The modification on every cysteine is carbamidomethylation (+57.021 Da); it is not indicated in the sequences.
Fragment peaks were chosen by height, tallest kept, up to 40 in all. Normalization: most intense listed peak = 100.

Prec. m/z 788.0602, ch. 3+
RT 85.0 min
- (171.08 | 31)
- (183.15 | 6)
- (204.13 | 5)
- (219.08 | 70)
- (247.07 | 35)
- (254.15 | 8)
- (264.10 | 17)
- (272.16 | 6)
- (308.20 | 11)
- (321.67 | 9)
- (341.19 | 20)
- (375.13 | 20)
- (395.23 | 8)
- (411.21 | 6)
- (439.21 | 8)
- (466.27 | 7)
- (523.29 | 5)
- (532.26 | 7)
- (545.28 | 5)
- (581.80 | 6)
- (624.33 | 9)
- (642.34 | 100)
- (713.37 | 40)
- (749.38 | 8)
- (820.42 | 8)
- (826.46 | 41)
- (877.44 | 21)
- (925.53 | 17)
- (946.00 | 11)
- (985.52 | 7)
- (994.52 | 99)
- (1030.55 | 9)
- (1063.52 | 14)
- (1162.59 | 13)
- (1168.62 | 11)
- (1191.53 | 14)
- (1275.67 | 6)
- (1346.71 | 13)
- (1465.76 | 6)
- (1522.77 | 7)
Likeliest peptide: DMQPPLSAGPEAGWVLAPGFHGK (almost certain, 99%)
Modifications: none
Error: +0.5 ppm
Share of listed intensity explained: 75%
Protein match: Acetyltransferase, GNAT family (MXAN_5306, Q1D1L6)
Species: Myxococcus xanthus
Residues whose order the peaks leave open: D1-M2, P5-A8, P10-A12, G13-W14, G19-F20, G22-K23
Fragment assignments:
204.13	y2+
219.08	a2+
247.07	b2+
254.15	internal LSA-H2O
272.16	internal LSA
308.20	internal PPL
321.67	y6++
341.19	y3+
375.13	b3+
395.23	internal PPLS
439.21	internal PGFH
466.27	internal PPLSA
523.29	internal PPLSAG
545.28	y5+
642.34	y6+
713.37	y7+
826.46	y8+
925.53	y9+
946.00	y19++
985.52	y20-H2O++
994.52	y20++
1168.62	y11+
1465.76	y14+
1522.77	y15+

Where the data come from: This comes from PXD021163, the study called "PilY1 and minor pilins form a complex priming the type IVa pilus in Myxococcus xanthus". The sample is from Myxococcus xanthus DK 1622. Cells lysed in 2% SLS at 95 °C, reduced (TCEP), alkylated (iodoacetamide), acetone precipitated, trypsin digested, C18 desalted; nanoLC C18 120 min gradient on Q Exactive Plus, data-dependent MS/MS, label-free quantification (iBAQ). Sample conditions: strain: DK1622 derivative. The peptides result from digestion with trypsin.